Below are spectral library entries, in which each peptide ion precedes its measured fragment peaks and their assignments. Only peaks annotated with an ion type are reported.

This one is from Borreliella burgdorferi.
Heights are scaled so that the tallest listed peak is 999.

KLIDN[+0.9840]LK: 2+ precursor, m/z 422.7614
84.081 999 K-NH3 immonium
86.097 371 L/I immonium
88.040 28 D immonium
101.108 61 a_1
129.103 952 y_1-H2O
130.087 188 y_1-NH3
147.113 264 y_1
214.192 39 a_2
224.176 34 b_2-H2O
225.160 53 b_2-NH3
242.187 46 b_2
327.277 14 a_3
342.203 161 int. LID
344.146 32 int. IDN[+0.9840]
355.271 19 b_3
357.214 18 y_3-H2O
375.225 199 y_3
414.248 58 p-NH3 2+
453.272 44 b_4-NH3
457.231 57 int. LIDN[+0.9840]
470.299 51 b_4
490.252 157 y_4
585.324 17 b_5
603.337 328 y_5
698.410 23 b_6
716.421 186 y_6
Conf.: very strong, 99%